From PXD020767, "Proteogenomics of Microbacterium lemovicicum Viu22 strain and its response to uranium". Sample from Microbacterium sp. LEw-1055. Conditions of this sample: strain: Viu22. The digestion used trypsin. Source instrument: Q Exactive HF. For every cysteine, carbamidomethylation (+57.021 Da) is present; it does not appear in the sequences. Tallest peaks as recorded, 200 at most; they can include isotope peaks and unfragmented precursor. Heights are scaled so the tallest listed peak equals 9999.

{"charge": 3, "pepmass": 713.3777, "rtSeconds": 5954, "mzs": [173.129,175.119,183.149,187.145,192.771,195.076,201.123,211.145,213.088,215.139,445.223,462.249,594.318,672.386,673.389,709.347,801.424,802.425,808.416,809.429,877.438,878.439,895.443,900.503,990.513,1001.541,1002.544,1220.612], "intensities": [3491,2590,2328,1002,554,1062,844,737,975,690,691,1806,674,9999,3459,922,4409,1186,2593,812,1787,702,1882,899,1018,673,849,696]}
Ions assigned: 175.119 -> y1; 462.249 -> y4; 672.386 -> y6; 801.424 -> y7; 900.503 -> y8; 1001.541 -> y9; 215.139 -> b2; 594.318 -> b5; 709.347 -> b6; 808.416 -> b7; 895.443 -> b8; 445.223 -> y4-NH3; 877.438 -> b8-H2O; 990.513 -> b9-H2O; 1220.612 -> b11-H2O; 187.145 -> a2; 173.129 -> internal-SL-CO; 183.149 -> internal-PI-CO; 201.123 -> internal-SL; 211.145 -> internal-PI; 673.389 -> y6 13C; 802.425 -> y7 13C; 878.439 -> b8-H2O 13C; 1002.544 -> y9 13C
Leading candidate: TLEHLDVSLETVEPIMGVR, high
PTMs: none
Elemental formula: C93H156N24O31S
Precursor mass error: +1.1 ppm
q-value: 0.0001
Precursor neutral mass: 2137.111 Da